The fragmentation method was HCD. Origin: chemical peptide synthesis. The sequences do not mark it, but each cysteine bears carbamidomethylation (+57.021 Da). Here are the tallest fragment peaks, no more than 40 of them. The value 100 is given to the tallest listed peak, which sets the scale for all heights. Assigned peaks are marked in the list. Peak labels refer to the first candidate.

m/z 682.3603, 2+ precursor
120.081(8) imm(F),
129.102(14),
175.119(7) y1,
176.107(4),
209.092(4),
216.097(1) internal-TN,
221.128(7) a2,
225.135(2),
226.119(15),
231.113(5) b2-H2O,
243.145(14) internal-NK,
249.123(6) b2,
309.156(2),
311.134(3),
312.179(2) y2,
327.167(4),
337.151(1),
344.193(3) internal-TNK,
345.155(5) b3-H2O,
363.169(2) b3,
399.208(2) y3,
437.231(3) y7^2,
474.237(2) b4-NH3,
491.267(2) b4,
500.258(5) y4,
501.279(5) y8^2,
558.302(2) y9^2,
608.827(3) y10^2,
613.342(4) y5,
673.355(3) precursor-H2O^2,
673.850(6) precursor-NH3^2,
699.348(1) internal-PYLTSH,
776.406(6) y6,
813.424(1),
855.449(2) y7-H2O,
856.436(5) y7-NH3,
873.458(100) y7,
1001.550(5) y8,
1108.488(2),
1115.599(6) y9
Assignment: FTNKPYLTSHR 0.99
Modifications: none | Monoisotopic mass: 1362.7044 Da | Matched intensity: 81% | Bond coverage: 10 of 10 | Precursor neutral mass: 1362.706 Da | Residues the ladder does not order: none